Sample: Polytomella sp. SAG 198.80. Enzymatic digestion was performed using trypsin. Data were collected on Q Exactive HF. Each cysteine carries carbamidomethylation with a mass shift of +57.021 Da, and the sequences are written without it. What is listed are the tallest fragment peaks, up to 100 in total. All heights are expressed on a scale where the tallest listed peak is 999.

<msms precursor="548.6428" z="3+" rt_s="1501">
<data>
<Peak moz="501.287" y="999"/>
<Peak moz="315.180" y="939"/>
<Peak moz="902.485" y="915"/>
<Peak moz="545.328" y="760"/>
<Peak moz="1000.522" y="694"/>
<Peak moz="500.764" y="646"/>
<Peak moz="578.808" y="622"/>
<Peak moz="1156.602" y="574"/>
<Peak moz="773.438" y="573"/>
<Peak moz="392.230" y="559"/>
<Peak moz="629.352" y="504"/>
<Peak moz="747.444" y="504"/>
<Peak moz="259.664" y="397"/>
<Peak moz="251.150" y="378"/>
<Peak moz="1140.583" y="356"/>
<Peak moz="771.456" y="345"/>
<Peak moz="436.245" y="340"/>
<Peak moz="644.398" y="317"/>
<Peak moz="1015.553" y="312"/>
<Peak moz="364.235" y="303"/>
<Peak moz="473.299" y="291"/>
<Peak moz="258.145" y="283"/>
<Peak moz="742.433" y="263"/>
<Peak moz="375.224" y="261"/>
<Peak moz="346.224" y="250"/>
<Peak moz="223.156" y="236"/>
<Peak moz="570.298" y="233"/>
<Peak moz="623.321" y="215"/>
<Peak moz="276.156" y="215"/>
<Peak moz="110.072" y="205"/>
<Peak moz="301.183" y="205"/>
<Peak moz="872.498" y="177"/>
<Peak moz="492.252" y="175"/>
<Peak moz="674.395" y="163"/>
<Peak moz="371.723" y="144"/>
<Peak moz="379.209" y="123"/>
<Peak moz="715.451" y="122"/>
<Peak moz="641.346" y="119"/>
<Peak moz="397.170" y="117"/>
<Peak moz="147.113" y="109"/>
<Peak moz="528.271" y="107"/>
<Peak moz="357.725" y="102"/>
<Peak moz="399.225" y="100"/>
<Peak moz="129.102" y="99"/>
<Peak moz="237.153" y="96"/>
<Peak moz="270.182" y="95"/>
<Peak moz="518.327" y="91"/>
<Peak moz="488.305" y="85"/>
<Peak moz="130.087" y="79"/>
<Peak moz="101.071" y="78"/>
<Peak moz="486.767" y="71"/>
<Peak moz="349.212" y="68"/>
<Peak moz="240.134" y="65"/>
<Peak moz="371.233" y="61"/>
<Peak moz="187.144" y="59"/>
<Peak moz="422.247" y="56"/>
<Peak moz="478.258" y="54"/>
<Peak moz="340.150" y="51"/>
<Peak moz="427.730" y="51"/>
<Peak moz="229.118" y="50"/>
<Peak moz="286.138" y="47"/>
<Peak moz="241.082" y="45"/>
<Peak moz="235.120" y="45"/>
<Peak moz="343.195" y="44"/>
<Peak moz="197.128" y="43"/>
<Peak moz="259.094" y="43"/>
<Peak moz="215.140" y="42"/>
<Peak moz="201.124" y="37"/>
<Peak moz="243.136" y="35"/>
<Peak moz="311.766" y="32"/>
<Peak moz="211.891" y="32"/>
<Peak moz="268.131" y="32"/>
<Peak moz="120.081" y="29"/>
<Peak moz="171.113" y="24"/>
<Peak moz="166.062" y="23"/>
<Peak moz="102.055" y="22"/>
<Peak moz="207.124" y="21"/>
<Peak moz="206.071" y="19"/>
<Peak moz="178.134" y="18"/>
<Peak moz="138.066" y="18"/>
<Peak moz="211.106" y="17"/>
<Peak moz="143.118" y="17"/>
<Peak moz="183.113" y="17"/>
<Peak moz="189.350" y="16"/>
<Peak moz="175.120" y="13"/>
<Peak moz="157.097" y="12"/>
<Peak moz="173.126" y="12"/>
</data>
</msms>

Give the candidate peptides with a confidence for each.
1) HILHQLEEVGLVEK (firm)

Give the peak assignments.
147.11 y1 | 276.16 y2 | 375.22 y3 | 488.31 y4 | 545.33 y5 | 644.40 y6 | 773.44 y7 | 902.49 y8 | 1015.55 y9 | 251.15 b2 | 364.24 b3 | 501.29 b4 | 629.35 b5 | 315.18 b5²⁺ | 742.43 b6 | 371.72 b6²⁺ | 436.25 b7²⁺ | 1000.52 b8 | 500.76 b8²⁺ | 1156.60 b10 | 578.81 b10²⁺ | 129.10 y1-H2O | 130.09 y1-NH3 | 258.15 y2-H2O | 346.22 b3-H2O | 427.73 b7-NH3²⁺ | 492.25 b8-NH3²⁺ | 570.30 b10-NH3²⁺ | 223.16 a2 | 473.30 a4 | 143.12 int. GL-CO | 157.10 int. VG | 171.11 int. GL | 201.12 int. EV-CO | 211.11 int. EV-H2O | 215.14 int. LE-CO | 229.12 int. EV | 241.08 int. EE-H2O | 243.14 int. LE | 259.09 int. EE | 268.13 int. EVG-H2O | 270.18 int. VGL | 286.14 int. EVG | 379.21 int. LHQ | 399.23 int. EVGL | 101.07 imm Q | 102.06 imm E | 110.07 imm H

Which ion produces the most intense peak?
Peak m/z 501.287 -> b4: the first 4 residues (HILH), charge 1+.

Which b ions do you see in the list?
b2, b3, b4, b5, b6, b7, b8 and b10.

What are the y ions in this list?
y1, y2, y3, y4, y5, y6, y7, y8 and y9.